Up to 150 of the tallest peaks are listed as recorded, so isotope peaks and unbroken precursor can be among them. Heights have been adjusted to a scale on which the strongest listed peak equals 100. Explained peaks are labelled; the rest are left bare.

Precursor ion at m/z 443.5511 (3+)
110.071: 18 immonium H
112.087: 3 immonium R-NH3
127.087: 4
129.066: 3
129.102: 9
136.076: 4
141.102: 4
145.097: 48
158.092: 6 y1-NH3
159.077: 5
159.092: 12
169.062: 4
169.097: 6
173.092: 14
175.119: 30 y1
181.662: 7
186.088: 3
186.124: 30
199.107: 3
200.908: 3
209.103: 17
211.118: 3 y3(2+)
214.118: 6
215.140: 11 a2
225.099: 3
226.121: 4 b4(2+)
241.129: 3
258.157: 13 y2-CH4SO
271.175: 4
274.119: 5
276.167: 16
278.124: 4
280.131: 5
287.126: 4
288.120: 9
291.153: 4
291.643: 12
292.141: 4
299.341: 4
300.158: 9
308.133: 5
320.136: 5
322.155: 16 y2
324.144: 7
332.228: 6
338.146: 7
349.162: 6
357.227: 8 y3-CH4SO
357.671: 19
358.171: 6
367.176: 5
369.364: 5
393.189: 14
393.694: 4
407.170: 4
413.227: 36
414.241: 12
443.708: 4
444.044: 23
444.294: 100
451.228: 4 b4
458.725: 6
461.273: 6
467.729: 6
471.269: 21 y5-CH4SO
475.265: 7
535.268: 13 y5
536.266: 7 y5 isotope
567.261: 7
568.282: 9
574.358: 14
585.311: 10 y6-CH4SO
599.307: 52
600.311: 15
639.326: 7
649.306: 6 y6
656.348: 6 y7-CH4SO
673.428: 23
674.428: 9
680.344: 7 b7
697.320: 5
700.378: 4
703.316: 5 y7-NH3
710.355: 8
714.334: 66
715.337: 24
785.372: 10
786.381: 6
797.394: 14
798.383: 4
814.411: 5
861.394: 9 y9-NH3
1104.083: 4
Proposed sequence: LEAHSAANGGVM[+15.9949]R (prob. 99%)
Modified residues: oxidation on M12; Calculated monoisotopic mass: 1327.6303 Da; Bonds covered: 6 of 12; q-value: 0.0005; Protein match: Glutathione hydrolase proenzyme (ggtA, I6X9S5); Residues whose order the peaks leave open: L1-H4, S5-A7
Further peaks fit a co-eluting peptide: TADWHTR (2+, m/z 443.71): b2 173.092, y2 276.167, b3 288.120, y3 413.227, y4 599.307, y5 714.334, y6 785.372

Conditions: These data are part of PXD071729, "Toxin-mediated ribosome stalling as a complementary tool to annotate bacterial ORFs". The biological source of the sample is Mycobacterium tuberculosis H37Rv. Digested with trypsin. What were the spectra measured on? Orbitrap Eclipse.